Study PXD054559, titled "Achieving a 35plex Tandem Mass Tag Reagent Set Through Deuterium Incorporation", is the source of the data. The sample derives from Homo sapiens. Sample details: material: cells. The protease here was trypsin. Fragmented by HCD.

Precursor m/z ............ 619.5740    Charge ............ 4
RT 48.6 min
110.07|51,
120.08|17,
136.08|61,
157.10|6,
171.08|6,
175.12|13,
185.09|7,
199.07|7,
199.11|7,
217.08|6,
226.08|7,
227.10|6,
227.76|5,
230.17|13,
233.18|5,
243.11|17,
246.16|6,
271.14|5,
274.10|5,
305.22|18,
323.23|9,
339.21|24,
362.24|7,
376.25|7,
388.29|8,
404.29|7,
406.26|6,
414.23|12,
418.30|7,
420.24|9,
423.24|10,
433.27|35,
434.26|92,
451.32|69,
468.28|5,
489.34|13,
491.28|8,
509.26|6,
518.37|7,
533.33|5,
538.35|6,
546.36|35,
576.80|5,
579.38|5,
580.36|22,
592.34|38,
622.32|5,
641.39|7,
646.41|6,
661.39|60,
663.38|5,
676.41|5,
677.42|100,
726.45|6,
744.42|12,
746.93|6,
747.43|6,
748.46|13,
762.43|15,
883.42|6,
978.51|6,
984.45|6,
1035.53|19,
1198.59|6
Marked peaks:
451.32,y1
580.36,y2
677.42,y3
339.21,y3^2
748.46,y4
362.24,b1
433.27,b2
546.36,b3
661.39,b4
762.43,b5
978.51,b7
1035.53,b8
1198.59,b9
744.42,b5-H2O
518.37,a3
157.10,int GV
199.07,int DT-H2O
199.11,int PE-CO
217.08,int DT
227.10,int PE
243.11,int NQ
271.14,int GVN
274.10,int TDG
136.08,immonium Y
305.22,whole tag
Candidate: (+304.21)-GALDTTDGYMGVNQAPEK(+304.21)
How sure: 0.99
Could also be: n/a
Formula: C94[13C]14H173N23[15N]4O36S
Cleavages seen: 12 of 17
Source protein: Microtubule-actin cross-linking factor 1, isoforms 1/2/3/4/5 (MACF1, Q9UPN3)
Organism: Homo sapiens
Neutral mass: 2474.267 Da